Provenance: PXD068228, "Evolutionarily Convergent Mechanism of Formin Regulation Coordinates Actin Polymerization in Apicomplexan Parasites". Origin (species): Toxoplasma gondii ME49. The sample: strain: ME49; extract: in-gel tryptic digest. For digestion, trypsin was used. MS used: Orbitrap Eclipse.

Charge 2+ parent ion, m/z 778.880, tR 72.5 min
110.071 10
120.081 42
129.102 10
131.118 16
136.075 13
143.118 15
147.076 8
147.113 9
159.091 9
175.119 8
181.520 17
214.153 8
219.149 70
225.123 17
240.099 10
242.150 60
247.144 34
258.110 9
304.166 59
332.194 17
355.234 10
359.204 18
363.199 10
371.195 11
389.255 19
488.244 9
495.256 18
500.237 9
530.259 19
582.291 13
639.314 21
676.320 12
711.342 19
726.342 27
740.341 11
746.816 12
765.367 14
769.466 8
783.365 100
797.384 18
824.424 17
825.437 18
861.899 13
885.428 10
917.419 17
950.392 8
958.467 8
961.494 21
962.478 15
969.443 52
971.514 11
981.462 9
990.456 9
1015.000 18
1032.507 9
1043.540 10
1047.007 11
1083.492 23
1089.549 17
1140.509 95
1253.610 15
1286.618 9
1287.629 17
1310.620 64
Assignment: FVGLGNWGSGSYGQK (confidence 0.99)
Monoisotopic mass: 1555.7419 Da
Matched intensity: 53%
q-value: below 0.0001
Source protein: acid phosphatase (GAP50, A0A125YT84)
Protein positions: 54-68
Fragment ions: 783.365 -> y8 | 1140.509 -> y11 | 219.149 -> a2 | 1310.620 -> y13 | 304.166 -> b3 | 969.443 -> y9 | 120.081 -> imm F | 247.144 -> b2 | 726.342 -> y7 | 1083.492 -> y10 | 639.314 -> y6 | 495.256 -> y4 | 332.194 -> y3 | 1253.610 -> y12 | 136.075 -> imm Y | 582.291 -> y5 | 129.102 -> y1-H2O | 147.113 -> y1 | 159.091 -> imm W